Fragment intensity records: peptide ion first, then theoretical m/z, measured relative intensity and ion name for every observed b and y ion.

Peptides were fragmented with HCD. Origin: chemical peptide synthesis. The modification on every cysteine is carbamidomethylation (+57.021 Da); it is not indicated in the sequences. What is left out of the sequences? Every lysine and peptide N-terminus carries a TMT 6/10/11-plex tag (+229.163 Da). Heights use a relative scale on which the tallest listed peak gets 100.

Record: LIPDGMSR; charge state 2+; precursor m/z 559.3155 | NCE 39
peak 175.12 / 31 <y(1)>
peak 262.15 / 3 <y(2)>
peak 343.25 / 63 <b(1)>
peak 393.19 / 1 <y(3)>
peak 450.21 / 100 <y(4)>
peak 456.34 / 52 <b(2)>
peak 565.24 / 2 <y(5)>
peak 662.29 / 30 <y(6)>
peak 668.42 / 29 <b(4)>
peak 725.44 / 18 <b(5)>
peak 775.38 / 11 <y(7)>
peak 856.48 / 6 <b(6)>
peak 943.51 / 5 <b(7)>

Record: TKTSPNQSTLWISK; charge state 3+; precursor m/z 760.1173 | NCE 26
peak 331.22 / 1 <b(1)>
peak 344.74 / 1 <b(2)^2+>
peak 376.28 / 12 <y(1)>
peak 381.74 / 2 <y(4)^2+>
peak 395.27 / 2 <b(3)^2+>
peak 438.28 / 1 <y(5)^2+>
peak 438.78 / 10 <b(4)^2+>
peak 463.31 / 56 <y(2)>
peak 544.33 / 7 <b(6)^2+>
peak 576.39 / 50 <y(3)>
peak 608.36 / 24 <b(7)^2+>
peak 651.87 / 27 <b(8)^2+>
peak 701.90 / 9 <y(10)^2+>
peak 702.40 / 60 <b(9)^2+>
peak 758.94 / 100 <b(10)^2+>
peak 762.47 / 56 <y(4)>
peak 789.52 / 1 <b(3)>
peak 851.98 / 47 <b(11)^2+>
peak 875.56 / 16 <y(5)>
peak 876.56 / 10 <b(4)>
peak 908.52 / 26 <b(12)^2+>
peak 952.04 / 7 <b(13)^2+>
peak 974.57 / 1 <y(13)^2+>
peak 976.60 / 9 <y(6)>
peak 1063.63 / 8 <y(7)>
peak 1087.65 / 2 <b(6)>
peak 1191.69 / 1 <y(8)>
peak 1215.71 / 1 <b(7)>
peak 1302.74 / 2 <b(8)>
peak 1402.79 / 2 <y(10)>
peak 1403.79 / 3 <b(9)>
peak 1516.87 / 2 <b(10)>

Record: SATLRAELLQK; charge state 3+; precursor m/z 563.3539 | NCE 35
peak 252.67 / 4 <y(2)^2+>
peak 309.21 / 6 <y(3)^2+>
peak 317.20 / 17 <b(1)>
peak 376.28 / 82 <y(1)>
peak 379.74 / 46 <b(5)^2+>
peak 388.24 / 14 <b(2)>
peak 415.26 / 5 <b(6)^2+>
peak 479.78 / 56 <b(7)^2+>
peak 489.29 / 35 <b(3)>
peak 504.33 / 100 <y(2)>
peak 536.32 / 16 <b(8)^2+>
peak 592.86 / 15 <b(9)^2+>
peak 600.39 / 8 <y(8)^2+>
peak 602.37 / 22 <b(4)>
peak 617.42 / 63 <y(3)>
peak 650.91 / 7 <y(9)^2+>
peak 656.89 / 17 <b(10)^2+>
peak 686.43 / 10 <y(10)^2+>
peak 758.47 / 27 <b(5)>
peak 859.55 / 5 <y(5)>
peak 930.58 / 14 <y(6)>

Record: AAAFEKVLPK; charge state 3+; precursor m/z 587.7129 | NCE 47
peak 237.17 / 1 <y(2)^2+>
peak 301.21 / 43 <b(1)>
peak 372.24 / 43 <b(2)>
peak 376.28 / 35 <y(1)>
peak 443.28 / 39 <b(3)>
peak 473.33 / 100 <y(2)>
peak 521.87 / 4 <y(5)^2+>
peak 538.83 / 27 <b(6)^2+>
peak 586.41 / 15 <y(3)>
peak 588.36 / 13 <b(7)^2+>
peak 590.35 / 18 <b(4)>
peak 644.91 / 4 <b(8)^2+>
peak 659.93 / 2 <y(7)^2+>
peak 685.48 / 3 <y(4)>
peak 695.45 / 2 <y(8)^2+>
peak 719.39 / 22 <b(5)>
peak 1076.65 / 3 <b(6)>
peak 1175.72 / 1 <b(7)>

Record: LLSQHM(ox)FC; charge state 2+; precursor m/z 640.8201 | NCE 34
peak 179.05 / 26 <y(1)>
peak 326.12 / 23 <y(2)>
peak 343.25 / 13 <b(1)>
peak 404.75 / 95 <b(5)^2+>
peak 456.34 / 15 <b(2)>
peak 473.15 / 8 <y(3)>
peak 478.27 / 52 <b(6)^2+>
peak 543.37 / 15 <b(3)>
peak 551.80 / 8 <b(7)^2+>
peak 610.21 / 8 <y(4)>
peak 671.43 / 100 <b(4)>
peak 808.49 / 29 <b(5)>

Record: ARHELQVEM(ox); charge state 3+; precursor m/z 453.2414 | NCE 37
peak 166.05 / 20 <y(1)>
peak 297.69 / 4 <b(3)^2+>
peak 362.21 / 21 <b(4)^2+>
peak 418.75 / 25 <b(5)^2+>
peak 457.31 / 4 <b(2)>
peak 482.78 / 100 <b(6)^2+>
peak 532.31 / 11 <b(7)^2+>
peak 596.84 / 7 <b(8)^2+>
peak 723.41 / 5 <b(4)>
peak 836.49 / 8 <b(5)>
peak 964.55 / 9 <b(6)>

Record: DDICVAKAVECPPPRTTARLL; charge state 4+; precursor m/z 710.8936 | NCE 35
peak 132.10 / 12 <y(1)>
peak 345.20 / 62 <b(1)>
peak 460.22 / 100 <b(2)>
peak 561.34 / 50 <y(10)^2+>
peak 573.31 / 38 <b(3)>
peak 630.85 / 75 <b(7)^2+>
peak 641.36 / 62 <y(11)^2+>
peak 646.71 / 12 <y(15)^3+>
peak 666.37 / 88 <b(8)^2+>
peak 670.39 / 25 <y(16)^3+>
peak 674.42 / 12 <y(6)>
peak 705.88 / 12 <y(12)^2+>
peak 715.91 / 50 <b(9)^2+>
peak 733.34 / 38 <b(4)>
peak 755.41 / 12 <y(13)^2+>
peak 756.76 / 12 <y(18)^3+>
peak 780.43 / 100 <b(10)^2+>
peak 790.93 / 25 <y(14)^2+>
peak 794.45 / 50 <y(19)^3+>
peak 814.10 / 12 <b(18)^3+>
peak 832.41 / 25 <b(5)>
peak 860.44 / 75 <b(11)^2+>
peak 903.44 / 25 <b(6)>

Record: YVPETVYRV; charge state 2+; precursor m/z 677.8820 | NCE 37
peak 274.19 / 6 <y(2)>
peak 393.23 / 100 <b(1)>
peak 432.23 / 2 <y(7)^2+>
peak 437.25 / 7 <y(3)>
peak 492.30 / 84 <b(2)>
peak 536.32 / 3 <y(4)>
peak 589.35 / 1 <b(3)>
peak 619.34 / 18 <b(8)^2+>
peak 637.37 / 27 <y(5)>
peak 718.40 / 27 <b(4)>
peak 766.41 / 3 <y(6)>
peak 819.45 / 35 <b(5)>
peak 863.46 / 70 <y(7)>
peak 918.51 / 22 <b(6)>
peak 962.53 / 21 <y(8)>
peak 1081.58 / 7 <b(7)>

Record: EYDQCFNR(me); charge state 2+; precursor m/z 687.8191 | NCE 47
peak 189.13 / 71 <y(1)>
peak 303.18 / 7 <y(2)>
peak 359.21 / 59 <b(1)>
peak 450.25 / 7 <y(3)>
peak 522.28 / 31 <b(2)>
peak 610.28 / 6 <y(4)>
peak 637.30 / 100 <b(3)>
peak 738.34 / 24 <y(5)>
peak 765.36 / 33 <b(4)>
peak 925.39 / 7 <b(5)>

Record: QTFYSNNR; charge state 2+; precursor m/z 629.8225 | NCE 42
peak 175.12 / 100 <y(1)>
peak 289.16 / 7 <y(2)>
peak 358.23 / 41 <b(1)>
peak 403.20 / 6 <y(3)>
peak 459.28 / 37 <b(2)>
peak 490.24 / 10 <y(4)>
peak 606.34 / 35 <b(3)>
peak 653.30 / 12 <y(5)>
peak 769.41 / 14 <b(4)>
peak 800.37 / 6 <y(6)>
peak 856.44 / 10 <b(5)>
peak 901.42 / 18 <y(7)>
peak 970.48 / 8 <b(6)>

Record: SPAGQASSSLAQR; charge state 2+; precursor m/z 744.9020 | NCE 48
peak 175.12 / 100 <y(1)>
peak 303.18 / 14 <y(2)>
peak 317.20 / 86 <b(1)>
peak 374.21 / 18 <y(3)>
peak 485.29 / 47 <b(3)>
peak 487.30 / 16 <y(4)>
peak 542.31 / 29 <b(4)>
peak 574.33 / 15 <y(5)>
peak 661.36 / 11 <y(6)>
peak 670.37 / 50 <b(5)>
peak 741.41 / 19 <b(6)>
peak 748.39 / 11 <y(7)>
peak 819.43 / 16 <y(8)>
peak 828.44 / 13 <b(7)>
peak 915.47 / 10 <b(8)>
peak 1002.51 / 12 <b(9)>
peak 1004.51 / 17 <y(10)>
peak 1075.55 / 8 <y(11)>
peak 1172.60 / 24 <y(12)>

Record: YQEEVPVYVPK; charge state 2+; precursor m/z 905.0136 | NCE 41
peak 376.28 / 22 <y(1)>
peak 393.23 / 31 <b(1)>
peak 473.33 / 100 <y(2)>
peak 521.29 / 28 <b(2)>
peak 572.40 / 6 <y(3)>
peak 650.33 / 46 <b(3)>
peak 779.38 / 94 <b(4)>
peak 878.45 / 39 <b(5)>
peak 931.58 / 3 <y(6)>
peak 975.50 / 7 <b(6)>
peak 1074.57 / 8 <b(7)>
peak 1237.63 / 2 <b(8)>